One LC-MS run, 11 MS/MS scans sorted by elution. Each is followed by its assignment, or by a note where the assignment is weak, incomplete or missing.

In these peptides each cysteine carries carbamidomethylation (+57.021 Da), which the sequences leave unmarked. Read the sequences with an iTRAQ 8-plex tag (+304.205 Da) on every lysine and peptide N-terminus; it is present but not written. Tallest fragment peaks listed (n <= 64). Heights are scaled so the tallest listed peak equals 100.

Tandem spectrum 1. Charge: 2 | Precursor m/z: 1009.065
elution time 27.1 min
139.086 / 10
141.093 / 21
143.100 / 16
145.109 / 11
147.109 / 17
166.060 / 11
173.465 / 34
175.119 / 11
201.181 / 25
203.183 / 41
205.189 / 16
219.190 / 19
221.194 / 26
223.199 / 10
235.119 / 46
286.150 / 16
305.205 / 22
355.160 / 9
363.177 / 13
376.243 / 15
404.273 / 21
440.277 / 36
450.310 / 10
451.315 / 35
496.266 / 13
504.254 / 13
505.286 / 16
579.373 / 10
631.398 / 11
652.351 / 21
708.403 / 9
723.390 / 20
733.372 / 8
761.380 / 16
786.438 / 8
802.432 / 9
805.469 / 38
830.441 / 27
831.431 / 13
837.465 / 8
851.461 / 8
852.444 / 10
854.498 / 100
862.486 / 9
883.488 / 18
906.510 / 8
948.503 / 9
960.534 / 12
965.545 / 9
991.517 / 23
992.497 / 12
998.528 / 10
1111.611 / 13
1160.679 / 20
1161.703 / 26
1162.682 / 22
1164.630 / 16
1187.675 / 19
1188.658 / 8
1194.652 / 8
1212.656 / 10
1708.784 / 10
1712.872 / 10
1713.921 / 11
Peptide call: PHQYPALTPEQK (high)
Formula: C78[13C]14H145N23[15N]2O25
Explained intensity: 16%
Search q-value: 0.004
Fragment matches:
805.469 y4
451.315 y1
830.441 b4
1187.675 y8
1111.611 b7
579.373 y2
1212.656 b8
998.528 b6
906.510 y5
1194.652 b8-H2O

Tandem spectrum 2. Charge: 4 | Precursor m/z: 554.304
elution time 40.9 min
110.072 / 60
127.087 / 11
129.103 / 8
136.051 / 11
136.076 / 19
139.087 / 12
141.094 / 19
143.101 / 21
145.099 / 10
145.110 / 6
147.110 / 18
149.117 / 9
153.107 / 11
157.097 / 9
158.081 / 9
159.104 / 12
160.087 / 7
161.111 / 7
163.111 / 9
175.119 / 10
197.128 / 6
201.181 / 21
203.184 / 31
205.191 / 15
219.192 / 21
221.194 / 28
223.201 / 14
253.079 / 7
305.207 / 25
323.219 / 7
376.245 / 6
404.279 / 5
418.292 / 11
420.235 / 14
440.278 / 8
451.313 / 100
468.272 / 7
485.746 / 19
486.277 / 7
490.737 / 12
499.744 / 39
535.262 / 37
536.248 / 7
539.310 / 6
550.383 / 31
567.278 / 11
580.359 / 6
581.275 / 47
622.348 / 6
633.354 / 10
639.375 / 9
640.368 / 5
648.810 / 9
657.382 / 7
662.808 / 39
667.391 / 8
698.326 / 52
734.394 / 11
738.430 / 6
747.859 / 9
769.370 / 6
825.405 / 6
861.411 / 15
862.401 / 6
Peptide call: DDPQTHYYAVAVVK (high)
Formula: C87[13C]14H156N24[15N]2O29
Explained intensity: 46%
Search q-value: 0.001
Fragment matches:
451.313 y1
110.072 imm(H)
698.326 b9^2
581.275 b7^2
662.808 b8^2
499.744 b6^2
535.262 b2
550.383 y2
136.076 imm(Y)
861.411 b5
420.235 b1
490.737 b6-H2O^2
747.859 b10^2

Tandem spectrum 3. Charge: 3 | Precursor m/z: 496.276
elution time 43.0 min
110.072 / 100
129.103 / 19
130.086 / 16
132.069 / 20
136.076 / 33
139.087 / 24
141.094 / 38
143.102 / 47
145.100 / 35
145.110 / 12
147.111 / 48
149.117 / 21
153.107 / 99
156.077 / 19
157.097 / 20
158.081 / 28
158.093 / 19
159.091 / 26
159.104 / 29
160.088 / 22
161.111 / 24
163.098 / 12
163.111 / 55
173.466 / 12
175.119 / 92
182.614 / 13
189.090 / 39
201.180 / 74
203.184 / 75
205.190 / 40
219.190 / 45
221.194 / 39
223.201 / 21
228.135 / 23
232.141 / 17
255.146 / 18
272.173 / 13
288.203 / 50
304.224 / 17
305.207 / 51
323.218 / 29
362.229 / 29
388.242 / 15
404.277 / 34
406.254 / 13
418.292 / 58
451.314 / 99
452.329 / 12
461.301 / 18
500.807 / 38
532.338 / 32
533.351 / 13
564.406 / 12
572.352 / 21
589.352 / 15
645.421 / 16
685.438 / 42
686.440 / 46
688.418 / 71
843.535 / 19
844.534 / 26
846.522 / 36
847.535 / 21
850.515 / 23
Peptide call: unknown

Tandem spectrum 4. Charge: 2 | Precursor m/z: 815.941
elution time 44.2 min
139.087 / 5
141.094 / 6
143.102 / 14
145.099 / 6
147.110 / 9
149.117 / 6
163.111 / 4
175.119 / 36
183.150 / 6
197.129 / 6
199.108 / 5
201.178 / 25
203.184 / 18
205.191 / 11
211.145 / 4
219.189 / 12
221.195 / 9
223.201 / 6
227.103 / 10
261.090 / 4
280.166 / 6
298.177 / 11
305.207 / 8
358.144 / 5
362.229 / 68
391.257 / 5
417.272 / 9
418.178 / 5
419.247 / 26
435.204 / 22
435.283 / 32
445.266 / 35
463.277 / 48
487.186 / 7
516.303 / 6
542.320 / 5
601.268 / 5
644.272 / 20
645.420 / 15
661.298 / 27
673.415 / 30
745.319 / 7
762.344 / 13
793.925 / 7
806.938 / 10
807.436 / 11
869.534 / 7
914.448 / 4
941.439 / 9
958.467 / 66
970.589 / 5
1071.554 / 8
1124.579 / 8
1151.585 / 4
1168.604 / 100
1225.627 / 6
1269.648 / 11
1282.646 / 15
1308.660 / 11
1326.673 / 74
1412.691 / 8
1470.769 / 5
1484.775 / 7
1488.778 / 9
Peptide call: GTPLPVTPEMER (high)
Formula: C64[13C]7H119N18[15N]O22S
Explained intensity: 66%
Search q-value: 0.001
Fragment matches:
1168.604 y10
362.229 b1
958.467 y8
463.277 b2
175.119 y1
445.266 b2-H2O
435.283 a2
673.415 b4
661.298 y5
435.204 y3
644.272 y5-NH3
645.420 a4
762.344 y6
298.177 int. PVT
1269.648 y11
807.436 precursor-NH3^2
806.938 precursor-H2O^2
227.103 int. PE
941.439 y8-NH3
1071.554 y9
487.186 int. PEME
745.319 y6-NH3
869.534 b6
280.166 int. PVT-H2O
183.150 int. PL-CO
197.129 int. PV
542.320 b3-H2O
418.178 y3-NH3
970.589 b7
199.108 int. TP
358.144 int. PEM
261.090 int. EM
211.145 int. PL
1151.585 y10-NH3

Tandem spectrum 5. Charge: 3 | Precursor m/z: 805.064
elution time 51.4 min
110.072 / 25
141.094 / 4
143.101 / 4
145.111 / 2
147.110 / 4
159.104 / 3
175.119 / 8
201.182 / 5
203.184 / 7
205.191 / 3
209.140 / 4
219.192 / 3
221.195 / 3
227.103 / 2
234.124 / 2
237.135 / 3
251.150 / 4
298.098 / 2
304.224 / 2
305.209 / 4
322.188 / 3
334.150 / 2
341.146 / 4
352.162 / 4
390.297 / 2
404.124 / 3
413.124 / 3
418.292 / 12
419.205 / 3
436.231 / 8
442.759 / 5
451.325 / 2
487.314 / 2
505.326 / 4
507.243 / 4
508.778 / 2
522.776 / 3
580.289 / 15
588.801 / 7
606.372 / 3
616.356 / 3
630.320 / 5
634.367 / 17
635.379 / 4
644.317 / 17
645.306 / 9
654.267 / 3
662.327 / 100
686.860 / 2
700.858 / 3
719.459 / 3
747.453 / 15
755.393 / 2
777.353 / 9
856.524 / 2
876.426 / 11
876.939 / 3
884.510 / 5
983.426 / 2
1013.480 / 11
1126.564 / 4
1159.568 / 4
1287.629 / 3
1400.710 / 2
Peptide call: LSELHCDQLHVDPENFR (high)
Formula: C97[13C]7H161N30[15N]O33S
Explained intensity: 80%
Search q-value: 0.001
Fragment matches:
662.327 y5
110.072 imm(H)
644.317 b8^2
634.367 b3
747.453 b4
580.289 b7^2
418.292 b1
1013.480 y8
876.426 y7
777.353 y6
645.306 y5-NH3
436.231 y3
175.119 y1
442.759 b5^2
884.510 b5
352.162 int. HVD
341.146 int. PEN
209.140 int. HV-CO
251.150 int. LH
507.243 y8^2
1159.568 b7
505.326 b2
1126.564 y9
404.124 int. CDQ
700.858 b9^2
719.459 a4
1287.629 b8
616.356 b3-H2O
413.124 int. HCD
237.135 int. HV
419.205 y3-NH3
606.372 a3
522.776 b6^2
322.188 y2
1400.710 b9
856.524 a5
487.314 b2-H2O
390.297 a1
298.098 int. HC
227.103 int. PE

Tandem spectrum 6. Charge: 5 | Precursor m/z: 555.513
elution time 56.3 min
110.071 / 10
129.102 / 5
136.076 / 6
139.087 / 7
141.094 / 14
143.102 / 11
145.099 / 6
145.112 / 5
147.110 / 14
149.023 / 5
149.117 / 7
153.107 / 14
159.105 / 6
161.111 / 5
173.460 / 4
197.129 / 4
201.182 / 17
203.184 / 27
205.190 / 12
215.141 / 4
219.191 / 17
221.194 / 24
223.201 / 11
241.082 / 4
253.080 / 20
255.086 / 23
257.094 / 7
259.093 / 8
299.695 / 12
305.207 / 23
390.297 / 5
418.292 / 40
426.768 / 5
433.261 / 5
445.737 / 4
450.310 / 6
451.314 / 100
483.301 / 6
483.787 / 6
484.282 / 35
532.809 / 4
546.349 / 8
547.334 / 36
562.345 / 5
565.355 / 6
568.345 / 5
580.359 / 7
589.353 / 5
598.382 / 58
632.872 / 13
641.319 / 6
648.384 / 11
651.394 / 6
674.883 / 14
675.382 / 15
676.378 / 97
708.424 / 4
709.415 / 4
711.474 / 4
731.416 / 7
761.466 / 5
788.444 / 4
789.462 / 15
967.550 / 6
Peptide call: KDDPIGNLNTAFEVAEK (fairly high)
Formula: C102[13C]21H201N30[15N]3O38
Explained intensity: 26%
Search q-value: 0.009
Fragment matches:
451.314 y1
484.282 b3^2
305.207 cleaved tag
675.382 b7^2 13C
674.883 b7^2
580.359 y2
731.416 b8^2
651.394 y3
967.550 b3
562.345 y2-H2O
426.768 b2^2
589.353 b5^2
788.444 b9^2
532.809 b4^2

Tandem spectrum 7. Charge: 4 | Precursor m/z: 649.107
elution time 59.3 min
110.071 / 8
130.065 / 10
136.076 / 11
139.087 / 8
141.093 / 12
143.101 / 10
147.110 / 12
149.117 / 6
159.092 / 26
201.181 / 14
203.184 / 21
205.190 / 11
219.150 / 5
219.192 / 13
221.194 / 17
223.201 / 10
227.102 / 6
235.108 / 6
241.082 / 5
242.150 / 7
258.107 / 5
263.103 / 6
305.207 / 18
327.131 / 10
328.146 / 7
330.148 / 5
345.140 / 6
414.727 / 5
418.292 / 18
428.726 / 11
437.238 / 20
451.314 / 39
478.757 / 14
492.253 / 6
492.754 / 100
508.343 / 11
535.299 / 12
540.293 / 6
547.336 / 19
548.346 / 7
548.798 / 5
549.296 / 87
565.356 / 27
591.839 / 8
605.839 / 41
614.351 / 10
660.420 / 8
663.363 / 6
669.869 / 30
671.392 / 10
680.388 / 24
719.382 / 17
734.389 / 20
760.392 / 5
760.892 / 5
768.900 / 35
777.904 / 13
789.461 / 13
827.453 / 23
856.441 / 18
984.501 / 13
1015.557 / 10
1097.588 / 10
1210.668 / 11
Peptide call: LEGDHQLLQESLVFDNK (high)
Formula: C101[13C]14H185N29[15N]2O36
Explained intensity: 62%
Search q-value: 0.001
Fragment matches:
492.754 b6^2
549.296 b7^2
605.839 b8^2
451.314 y1
768.900 b11-H2O^2
669.869 b9^2
565.356 y2
680.388 y3
827.453 y4
734.389 b10^2
547.336 b2
856.441 b5
418.292 b1
719.382 b4
984.501 b6
777.904 b11^2
428.726 b5^2
1210.668 b8
1097.588 b7
327.131 int. QES-H2O
110.071 imm(H)
242.150 int. QL
235.108 int. FD-CO
263.103 int. FD
663.363 y3-NH3
540.293 b7-H2O^2
345.140 int. QES
258.107 int. QE

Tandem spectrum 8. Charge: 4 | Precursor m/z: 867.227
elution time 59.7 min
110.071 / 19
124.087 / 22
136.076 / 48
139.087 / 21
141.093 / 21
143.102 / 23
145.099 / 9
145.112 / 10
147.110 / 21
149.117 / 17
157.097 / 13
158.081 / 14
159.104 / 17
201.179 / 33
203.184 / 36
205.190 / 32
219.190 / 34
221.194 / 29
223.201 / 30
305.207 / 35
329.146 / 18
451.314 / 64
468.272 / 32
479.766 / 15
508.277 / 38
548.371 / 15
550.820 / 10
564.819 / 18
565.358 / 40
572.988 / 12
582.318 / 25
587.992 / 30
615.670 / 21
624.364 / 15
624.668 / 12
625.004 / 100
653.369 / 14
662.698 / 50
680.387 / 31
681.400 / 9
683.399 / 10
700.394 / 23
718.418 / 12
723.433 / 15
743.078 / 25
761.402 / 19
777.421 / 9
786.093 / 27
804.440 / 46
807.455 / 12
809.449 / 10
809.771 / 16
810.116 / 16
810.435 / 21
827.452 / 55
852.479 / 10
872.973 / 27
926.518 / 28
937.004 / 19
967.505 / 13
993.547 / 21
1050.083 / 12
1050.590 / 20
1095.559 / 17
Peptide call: NNIDKLEGDHQLIQEALVFDNK (high)
Formula: C132[13C]21H249N40[15N]3O47
Explained intensity: 48%
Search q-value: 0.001
Fragment matches:
625.004 b11^3
451.314 y1
827.452 y4
662.698 b12^3
804.440 b9^2
565.358 y2
680.387 y3
926.518 y5
872.973 b10^2
786.093 b15^3
743.078 b14^3
582.318 b10^3
700.394 b13^3
810.435 y4-NH3
993.547 b12^2
1050.590 b13^2 13C
761.402 b4
937.004 b11^2
110.071 imm(H)
329.146 int. QEA
809.771 b16^3
718.418 b7^2
1050.083 b13^2
809.449 y4-H2O
852.479 y12-H2O^2

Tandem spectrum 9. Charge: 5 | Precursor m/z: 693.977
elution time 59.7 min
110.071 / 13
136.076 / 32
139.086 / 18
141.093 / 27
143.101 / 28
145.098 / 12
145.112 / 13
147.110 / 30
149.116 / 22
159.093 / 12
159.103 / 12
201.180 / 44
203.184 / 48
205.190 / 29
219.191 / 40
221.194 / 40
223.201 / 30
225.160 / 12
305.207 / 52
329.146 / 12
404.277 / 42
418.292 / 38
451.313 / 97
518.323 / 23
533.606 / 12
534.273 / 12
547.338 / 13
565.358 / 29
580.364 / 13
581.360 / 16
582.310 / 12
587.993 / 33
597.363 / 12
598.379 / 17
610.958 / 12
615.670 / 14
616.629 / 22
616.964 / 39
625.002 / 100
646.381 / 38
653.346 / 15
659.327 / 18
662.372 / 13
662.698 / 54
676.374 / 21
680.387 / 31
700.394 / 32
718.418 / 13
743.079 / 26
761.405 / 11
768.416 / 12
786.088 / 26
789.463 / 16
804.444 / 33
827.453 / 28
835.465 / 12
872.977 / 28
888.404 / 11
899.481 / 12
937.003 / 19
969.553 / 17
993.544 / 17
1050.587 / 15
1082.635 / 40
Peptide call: NNIDKLEGDHQLIQEALVFDNK (fairly high)
Formula: C132[13C]21H249N40[15N]3O47
Explained intensity: 39%
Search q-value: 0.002
Fragment matches:
625.002 b11^3
451.313 y1
662.698 b12^3
646.381 b3
804.444 b9^2
700.394 b13^3
680.387 y3
565.358 y2
872.977 b10^2
827.453 y4
743.079 b14^3
786.088 b15^3
937.003 b11^2
993.544 b12^2
110.071 imm(H)
718.418 b7^2
662.372 y3-H2O
582.310 b10^3
329.146 int. QEA
597.363 b5^2
761.405 b4

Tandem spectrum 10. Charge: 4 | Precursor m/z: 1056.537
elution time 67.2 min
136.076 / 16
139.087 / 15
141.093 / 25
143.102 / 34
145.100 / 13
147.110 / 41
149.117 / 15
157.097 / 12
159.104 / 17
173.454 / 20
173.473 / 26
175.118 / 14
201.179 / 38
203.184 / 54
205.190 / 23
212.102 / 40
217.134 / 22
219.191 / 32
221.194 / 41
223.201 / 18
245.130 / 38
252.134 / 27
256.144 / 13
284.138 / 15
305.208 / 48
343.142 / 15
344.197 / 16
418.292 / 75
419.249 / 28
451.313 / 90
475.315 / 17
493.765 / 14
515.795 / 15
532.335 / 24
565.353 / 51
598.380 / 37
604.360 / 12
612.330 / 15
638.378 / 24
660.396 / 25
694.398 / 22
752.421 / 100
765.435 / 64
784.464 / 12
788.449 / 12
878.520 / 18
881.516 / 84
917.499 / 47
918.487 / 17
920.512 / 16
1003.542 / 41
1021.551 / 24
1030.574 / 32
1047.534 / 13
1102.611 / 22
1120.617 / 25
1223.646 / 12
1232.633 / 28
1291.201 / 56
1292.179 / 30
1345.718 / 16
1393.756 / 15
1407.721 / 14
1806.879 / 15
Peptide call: IGYNPATVPFVPISGWHGDNM[Oxidation]LEPSPNMPWFK (fairly high)
Formula: C183[13C]14H288N46[15N]2O51S2
Explained intensity: 38%
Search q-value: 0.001
Fragment matches:
752.421 b4
451.313 y1
881.516 y4
418.292 b1
305.208 cleaved tag
1003.542 b7-H2O
598.380 y2
1120.617 b8
638.378 b3
1021.551 b7
1102.611 b8-H2O
475.315 b2
920.512 b6
136.076 imm(Y)
344.197 int. VPF
612.330 y7^2
343.142 int. PNM
1407.721 y9
1223.646 y7
784.464 y3

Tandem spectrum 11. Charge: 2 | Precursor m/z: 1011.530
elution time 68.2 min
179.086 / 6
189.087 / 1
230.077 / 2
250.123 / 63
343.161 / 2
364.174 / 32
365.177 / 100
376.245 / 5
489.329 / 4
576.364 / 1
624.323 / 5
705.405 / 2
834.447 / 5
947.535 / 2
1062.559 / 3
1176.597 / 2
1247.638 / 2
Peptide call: AISEELDNALNDITSL (fairly high)
Formula: C79[13C]7H144N21[15N]O33
Explained intensity: 11%
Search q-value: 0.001
Fragment matches:
376.245 b1
834.447 b5
489.329 b2
1062.559 b7
1247.638 b9
1176.597 b8
705.405 b4
947.535 b6
576.364 b3

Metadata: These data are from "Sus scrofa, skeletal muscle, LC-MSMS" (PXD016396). The sample is from Sus scrofa domesticus. Weaned piglets were fed a control diet (1.31% lysine), a lysine-deficient diet (0.83%), or a lysine-deficient diet followed by rescue with the control level, to test whether satellite cells and the mTORC1 pathway mediate lysine-driven muscle growth. Longissimus dorsi muscle from day 28 was analysed by 8-plex iTRAQ proteomics, with the three diet groups multiplexed in each run. The sample: run type: fraction series; strain: Duroc x Landrace x Large White crossbred; material: longissimus dorsi skeletal muscle; multiplexed diets: control (1.31% lysine), lysine deficiency (0.83% lysine), lysine rescue, pooled reference; fraction: 12. For digestion, trypsin was used. How were the spectra acquired? On Orbitrap Fusion, using HCD.